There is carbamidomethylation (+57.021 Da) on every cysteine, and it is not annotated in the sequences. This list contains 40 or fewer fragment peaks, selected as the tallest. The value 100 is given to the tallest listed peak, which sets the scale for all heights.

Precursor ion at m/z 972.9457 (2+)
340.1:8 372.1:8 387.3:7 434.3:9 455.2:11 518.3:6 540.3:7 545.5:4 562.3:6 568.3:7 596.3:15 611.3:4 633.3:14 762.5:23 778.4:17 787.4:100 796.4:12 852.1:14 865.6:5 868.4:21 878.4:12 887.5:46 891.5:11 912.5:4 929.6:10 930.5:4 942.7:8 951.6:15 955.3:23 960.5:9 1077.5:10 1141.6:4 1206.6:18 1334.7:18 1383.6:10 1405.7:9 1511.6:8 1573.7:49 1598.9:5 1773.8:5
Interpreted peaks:
434.3	y4
562.3	y5 +Q
633.3	y6 +A
762.5	y7 +E
891.5	y8 +E
1077.5	y10 +VS
1206.6	y11 +E
1334.7	y12 +Q
1405.7	y13 +A
1573.7	y15 +PA
787.4	y15++
852.1	y16++ +E
1773.8	y17 +A
887.5	y17++
372.1	b3 +[Carbamyl]-QAE
540.3	b5 +PA
611.3	b6 +A
868.4	b8 +QE
1383.6	b13
1511.6	b14 +Q
1598.9	b15 +S
960.5	y9-H2O
778.4	y15-H2O++
878.4	y17-H2O++
Sequences that fit:
1. [Carbamyl]-QAEPAAQEVSEEAQSEAK - 0.90
Modifications: carbamylation on the N-terminus
Theoretical neutral mass: 1943.8708 Da
Intensity explained: 75%
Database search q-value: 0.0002
Species: Bacillus subtilis

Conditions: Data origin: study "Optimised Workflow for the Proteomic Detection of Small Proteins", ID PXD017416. Species sampled: Bacillus subtilis subsp. subtilis str. 168. Sample conditions: strain: 168 trp+; material: cells; extract: Lys-C digest; method: LTQ Orbitrap Elite, CID. The technique used to fragment the peptides was CID. Fragments were measured at unit resolution, so match them within 0.5 m/z.